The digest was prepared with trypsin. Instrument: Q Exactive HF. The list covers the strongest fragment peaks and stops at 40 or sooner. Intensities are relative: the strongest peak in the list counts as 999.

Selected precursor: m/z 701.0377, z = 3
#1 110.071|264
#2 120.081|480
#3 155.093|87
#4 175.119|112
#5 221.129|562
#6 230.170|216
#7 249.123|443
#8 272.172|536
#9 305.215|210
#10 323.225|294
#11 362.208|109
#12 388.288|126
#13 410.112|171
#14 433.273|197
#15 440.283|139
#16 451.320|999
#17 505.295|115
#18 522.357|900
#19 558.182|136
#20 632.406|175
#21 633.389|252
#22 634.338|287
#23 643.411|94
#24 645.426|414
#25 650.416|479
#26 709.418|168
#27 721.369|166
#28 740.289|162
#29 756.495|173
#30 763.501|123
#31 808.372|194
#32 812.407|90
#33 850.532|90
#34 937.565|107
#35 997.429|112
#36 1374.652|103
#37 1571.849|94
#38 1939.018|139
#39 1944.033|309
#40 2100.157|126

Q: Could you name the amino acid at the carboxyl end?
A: Lysine (K)

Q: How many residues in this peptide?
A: Residue count: 17.

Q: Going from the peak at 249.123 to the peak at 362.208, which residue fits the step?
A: For a gap of 113.085, the match is leucine or isoleucine (L/I), with residue mass 113.084.

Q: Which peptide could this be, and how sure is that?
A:
- TFIETTDPSTASSLQAK[TMTpro] | firm, 99%

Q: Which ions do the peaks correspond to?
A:
451.320  y1
522.357  y2
650.416  y3
763.501  y4
850.532  y5
937.565  y6
249.123  b2
362.208  b3
808.372  b7
632.406  y3-H2O
633.389  y3-NH3
221.129  a2
120.081  Imm-F
305.215  intact tag

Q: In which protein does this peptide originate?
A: Dystonin (Dst, A0A8I5ZQD4), residues 4316 to 4332 (not unique: other genes encoding it, 1).